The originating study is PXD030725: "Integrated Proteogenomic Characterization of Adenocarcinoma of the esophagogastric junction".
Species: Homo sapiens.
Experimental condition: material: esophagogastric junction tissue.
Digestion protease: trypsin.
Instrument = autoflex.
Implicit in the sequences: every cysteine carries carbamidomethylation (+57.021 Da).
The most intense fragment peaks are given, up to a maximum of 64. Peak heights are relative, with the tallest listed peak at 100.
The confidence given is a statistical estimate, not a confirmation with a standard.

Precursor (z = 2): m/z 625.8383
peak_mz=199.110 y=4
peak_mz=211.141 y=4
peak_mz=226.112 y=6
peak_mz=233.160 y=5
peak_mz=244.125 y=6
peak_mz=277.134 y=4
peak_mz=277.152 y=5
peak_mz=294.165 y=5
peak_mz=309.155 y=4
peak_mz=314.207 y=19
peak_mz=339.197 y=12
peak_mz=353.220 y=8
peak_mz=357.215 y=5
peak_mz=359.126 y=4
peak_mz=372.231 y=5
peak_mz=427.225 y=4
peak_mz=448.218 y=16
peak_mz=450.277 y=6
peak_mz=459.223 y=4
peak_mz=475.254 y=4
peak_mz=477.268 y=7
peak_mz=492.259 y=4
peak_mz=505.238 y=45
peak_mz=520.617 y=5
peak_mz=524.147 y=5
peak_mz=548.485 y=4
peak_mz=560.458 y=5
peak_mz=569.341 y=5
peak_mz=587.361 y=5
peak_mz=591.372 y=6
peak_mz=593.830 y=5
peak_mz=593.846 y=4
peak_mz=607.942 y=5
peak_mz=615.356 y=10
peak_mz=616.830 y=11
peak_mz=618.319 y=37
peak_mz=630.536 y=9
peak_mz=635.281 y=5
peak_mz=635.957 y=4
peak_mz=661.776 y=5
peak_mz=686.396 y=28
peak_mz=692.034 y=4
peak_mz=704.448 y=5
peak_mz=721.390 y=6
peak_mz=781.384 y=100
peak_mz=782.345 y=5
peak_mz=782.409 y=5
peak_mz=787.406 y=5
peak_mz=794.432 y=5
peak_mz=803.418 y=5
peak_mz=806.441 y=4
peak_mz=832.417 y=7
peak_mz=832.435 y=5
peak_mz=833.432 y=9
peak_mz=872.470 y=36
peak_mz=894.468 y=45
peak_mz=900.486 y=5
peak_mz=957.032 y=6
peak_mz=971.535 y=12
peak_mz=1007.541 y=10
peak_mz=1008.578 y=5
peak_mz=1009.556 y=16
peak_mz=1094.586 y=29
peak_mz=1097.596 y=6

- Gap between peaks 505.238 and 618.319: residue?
  The residue matching the gap of 113.081 is leucine or isoleucine (L/I), residue mass 113.084.

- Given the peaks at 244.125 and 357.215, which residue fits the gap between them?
  The gap amounts to 113.090; the matching residue is leucine or isoleucine (L/I) at residue mass 113.084.

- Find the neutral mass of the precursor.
  The value is 1249.662 Da, the product of (m/z − 1.00728) and 2.

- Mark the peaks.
  448.218 -> y3, 505.238 -> y4, 618.319 -> y5, 781.384 -> y6, 894.468 -> y7, 1007.541 -> y8, 1094.586 -> y9, 244.125 -> b3, 357.215 -> b4, 339.197 -> b4-H2O, 615.356 -> b6-H2O, 971.535 -> b9-H2O, 616.830 -> p-H2O²⁺, 277.152 -> internal-LY, 314.207 -> internal-SLL, 477.268 -> internal-SLLY

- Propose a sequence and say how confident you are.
  GVSLLYIGWDK (prob. 0.99)

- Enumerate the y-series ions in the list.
  y3, y4, y5, y6, y7, y8 and y9.

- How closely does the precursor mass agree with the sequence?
  Compared with the calculated m/z (625.8426), the error amounts to -6.9 ppm.